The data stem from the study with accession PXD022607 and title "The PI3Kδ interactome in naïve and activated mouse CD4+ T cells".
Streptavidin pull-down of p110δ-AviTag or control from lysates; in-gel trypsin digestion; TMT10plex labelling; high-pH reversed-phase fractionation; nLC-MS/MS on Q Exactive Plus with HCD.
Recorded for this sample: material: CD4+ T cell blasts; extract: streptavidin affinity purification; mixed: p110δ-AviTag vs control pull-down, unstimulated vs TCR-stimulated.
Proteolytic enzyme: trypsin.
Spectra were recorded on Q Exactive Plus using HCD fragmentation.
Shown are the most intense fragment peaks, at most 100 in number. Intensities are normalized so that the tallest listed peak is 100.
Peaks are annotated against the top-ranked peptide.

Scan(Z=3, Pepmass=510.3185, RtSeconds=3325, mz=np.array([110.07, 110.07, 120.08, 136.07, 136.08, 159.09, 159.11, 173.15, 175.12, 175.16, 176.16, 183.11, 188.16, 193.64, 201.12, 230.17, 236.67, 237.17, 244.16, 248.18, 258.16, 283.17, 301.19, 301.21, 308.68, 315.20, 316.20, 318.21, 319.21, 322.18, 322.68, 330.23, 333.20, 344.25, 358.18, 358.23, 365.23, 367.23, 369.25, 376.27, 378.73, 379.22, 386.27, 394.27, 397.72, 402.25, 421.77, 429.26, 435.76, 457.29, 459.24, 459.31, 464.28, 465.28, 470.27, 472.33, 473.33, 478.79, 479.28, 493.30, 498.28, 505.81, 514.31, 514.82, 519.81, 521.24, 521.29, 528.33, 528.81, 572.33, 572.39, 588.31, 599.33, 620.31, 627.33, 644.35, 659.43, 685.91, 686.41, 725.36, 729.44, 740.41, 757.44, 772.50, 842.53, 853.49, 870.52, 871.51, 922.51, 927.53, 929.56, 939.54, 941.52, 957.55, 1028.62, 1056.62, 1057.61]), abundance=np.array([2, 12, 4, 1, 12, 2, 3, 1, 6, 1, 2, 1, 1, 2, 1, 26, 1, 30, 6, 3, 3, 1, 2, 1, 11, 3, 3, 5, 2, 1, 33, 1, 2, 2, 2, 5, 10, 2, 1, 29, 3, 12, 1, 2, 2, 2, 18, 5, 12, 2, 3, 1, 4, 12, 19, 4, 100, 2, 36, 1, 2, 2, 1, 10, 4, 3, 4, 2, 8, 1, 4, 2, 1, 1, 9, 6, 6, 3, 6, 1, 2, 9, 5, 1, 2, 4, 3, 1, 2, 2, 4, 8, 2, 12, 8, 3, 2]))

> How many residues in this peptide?
9 residues in total.

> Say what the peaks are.
y1 +K[TMT6plex] = 376.27; y2 +P = 473.33; y2++ = 237.17; y3 +V = 572.39; y4 +S = 659.43; y5 +L = 772.50; b1 +[TMT6plex]-R = 386.27; b1++ = 193.64; b2++ +E = 258.16; b3 +E = 644.35; b3++ = 322.68; b4 +L = 757.44; b4++ = 379.22; b5 +L = 870.52; b5++ = 435.76; b6 +S = 957.55; b6++ = 479.28; b7 +V = 1056.62; b7++ = 528.81; b2-NH3 = 498.28; b3-NH3 = 627.33; b4-NH3 = 740.41; b5-NH3 = 853.49; b6-H2O = 939.54; b6-H2O++ = 470.27; b7-H2O++ = 519.81; a4 = 729.44; a5 = 842.53; a6 = 929.56; a7 = 1028.62; internal LS-H2O = 183.11; internal LS = 201.12; whole tag = 230.17

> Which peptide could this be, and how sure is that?
[TMT6plex]-REELLSVPK[TMT6plex]
How sure: 99%

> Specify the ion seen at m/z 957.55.
m/z 957.55 is assigned as b6, that is, the first 6 residues (REELLS), charge 1+.

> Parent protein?
Interferon-induced very large GTPase 1 (Gvin1, Q80SU7), residues 207 to 215; number of other genes with the same peptide: 2.

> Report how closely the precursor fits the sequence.
The m/z should be 510.3203 in theory, so the error is -3.5 ppm.